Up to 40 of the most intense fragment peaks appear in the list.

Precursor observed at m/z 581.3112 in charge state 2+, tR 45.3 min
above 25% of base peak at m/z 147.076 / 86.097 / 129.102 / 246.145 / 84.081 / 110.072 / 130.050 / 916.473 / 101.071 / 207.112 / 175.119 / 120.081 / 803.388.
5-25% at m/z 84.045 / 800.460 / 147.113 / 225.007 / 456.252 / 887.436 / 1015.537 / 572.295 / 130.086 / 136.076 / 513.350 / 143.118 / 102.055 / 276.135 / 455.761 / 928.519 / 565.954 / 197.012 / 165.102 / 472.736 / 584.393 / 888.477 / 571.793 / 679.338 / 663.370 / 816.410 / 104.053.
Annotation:
m/z 147.076: y1
m/z 86.097: imm L/I
m/z 246.145: y2
m/z 84.081: imm K-NH3
m/z 130.050: y1-NH3
m/z 916.473: b9
m/z 101.071: imm Q
m/z 803.388: b8
m/z 84.045: imm Q-NH3
m/z 1015.537: b10
m/z 888.477: a9
Peptide call: KQTSVDSGIVQ
Estimated probability: 90%
Not ruled out: -
Modifications: none | Error: +3.6 ppm | Bond coverage: 3 of 10 | Taxon: Mus musculus | Precursor neutral mass: 1160.608 Da | Residues the ladder does not order: K1-G8

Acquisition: Species listed for the study: Homo sapiens and Mus musculus. The peptides come from proteins digested with trypsin. Source instrument: Q Exactive.